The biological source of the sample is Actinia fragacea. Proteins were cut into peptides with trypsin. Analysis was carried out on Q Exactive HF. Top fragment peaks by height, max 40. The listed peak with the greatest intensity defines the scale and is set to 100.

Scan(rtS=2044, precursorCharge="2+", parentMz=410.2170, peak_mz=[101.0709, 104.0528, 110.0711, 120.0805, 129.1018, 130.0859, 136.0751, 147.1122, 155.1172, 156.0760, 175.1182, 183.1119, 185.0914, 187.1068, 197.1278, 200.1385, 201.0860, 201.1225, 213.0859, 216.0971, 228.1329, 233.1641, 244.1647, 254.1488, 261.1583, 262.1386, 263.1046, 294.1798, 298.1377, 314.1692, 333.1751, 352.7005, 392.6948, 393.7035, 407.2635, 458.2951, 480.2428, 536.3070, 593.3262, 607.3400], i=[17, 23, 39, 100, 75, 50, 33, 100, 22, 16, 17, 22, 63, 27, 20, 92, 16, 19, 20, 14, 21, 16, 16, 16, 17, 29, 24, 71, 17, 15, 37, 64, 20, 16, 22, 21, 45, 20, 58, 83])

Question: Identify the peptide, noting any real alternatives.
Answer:
- DPAEIFK [99%]

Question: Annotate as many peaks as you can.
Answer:
147.11	y1
120.08	imm(F)
607.34	y5
129.10	y1-H2O
294.18	y2
352.70	y6^2
185.09	a2
130.09	y1-NH3
407.26	y3
213.09	b2
536.31	y4
261.16	int. IF
298.14	int. PAE
201.09	int. AE
233.16	int. IF-CO
314.17	int. AEI

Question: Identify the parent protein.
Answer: LOW QUALITY PROTEIN: dynein beta chain, ciliary-like (LOC116291215, A0A6P8HER0, Actinia tenebrosa), residues 353 to 359.

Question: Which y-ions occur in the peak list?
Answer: y1, y2, y3, y4, y5 and y6.

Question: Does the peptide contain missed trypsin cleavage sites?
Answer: No missed cleavages.